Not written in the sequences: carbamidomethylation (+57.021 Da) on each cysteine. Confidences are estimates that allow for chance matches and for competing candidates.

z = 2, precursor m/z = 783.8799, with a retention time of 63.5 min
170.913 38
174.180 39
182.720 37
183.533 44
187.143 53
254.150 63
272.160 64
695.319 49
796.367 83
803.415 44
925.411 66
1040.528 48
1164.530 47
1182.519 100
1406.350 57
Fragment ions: y7 (695.32); y8 +T (796.37); y9 +E (925.41); y11 +EQ (1182.52); b3 +VAT (272.16); b3-H2O (254.15)
Call: VATLEQETSAESSSK, fairly high
Modified residues: none
Formula: C63H107N17O29
Calculated monoisotopic mass: 1565.7421 Da
Precursor error: +2.0 ppm
Cleavages seen: 5 of 14
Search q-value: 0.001
Source protein: Mg-protoporphyrin IX chelatase (LOC112287731, A0A2K1JXH1)
Protein positions: 71-85
Species: Physcomitrium patens
Precursor neutral mass: 1565.745 Da
Peptide ends: one end was not made by the enzyme
Order taken from the database: V1-T3, E5-Q6, S9-K15

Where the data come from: The sample comes from Physcomitrium patens. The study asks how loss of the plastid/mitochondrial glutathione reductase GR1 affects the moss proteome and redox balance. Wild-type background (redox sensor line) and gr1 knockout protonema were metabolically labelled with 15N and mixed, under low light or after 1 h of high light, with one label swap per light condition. The sample: material: protonema; treatment: low light; mixed genotypes: wild type background (plastid roGFP2 sensor line) and gr1 knockout. Proteolytic enzyme: trypsin. The instrument in this experiment was Q Exactive; ions were fragmented by HCD.